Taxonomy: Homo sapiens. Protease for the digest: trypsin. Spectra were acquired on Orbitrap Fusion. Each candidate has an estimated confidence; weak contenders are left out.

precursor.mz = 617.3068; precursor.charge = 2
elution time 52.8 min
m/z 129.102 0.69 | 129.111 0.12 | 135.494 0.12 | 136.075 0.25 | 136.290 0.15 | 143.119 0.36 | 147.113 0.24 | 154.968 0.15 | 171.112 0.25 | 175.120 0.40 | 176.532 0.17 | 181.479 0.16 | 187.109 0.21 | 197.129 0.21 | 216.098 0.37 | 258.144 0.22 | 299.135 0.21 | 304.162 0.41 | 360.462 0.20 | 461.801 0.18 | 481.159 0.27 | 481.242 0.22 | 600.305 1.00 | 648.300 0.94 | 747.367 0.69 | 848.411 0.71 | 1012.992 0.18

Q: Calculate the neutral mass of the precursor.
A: Result 1232.599 Da; calc: (m/z − 1.00728) × 2.

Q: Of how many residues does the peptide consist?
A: 11 amino acid residues.

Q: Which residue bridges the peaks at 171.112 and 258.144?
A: A residue mass of 87.032, that of serine (S), matches the observed gap of 87.032.

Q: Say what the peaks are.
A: 175.12 is y1 +R, 304.16 is y2 +E, 648.30 is y5 +SQE, 747.37 is y6 +V, 848.41 is y7 +T, 171.11 is b2 +GL, 258.14 is b3 +S, 143.12 is a2, 187.11 is int. VS, 216.10 is int. SQ

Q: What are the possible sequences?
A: {"GLSQTVSQEER": 0.99}

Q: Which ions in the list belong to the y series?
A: y1, y2, y5, y6 and y7.

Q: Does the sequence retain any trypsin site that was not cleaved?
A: It has none.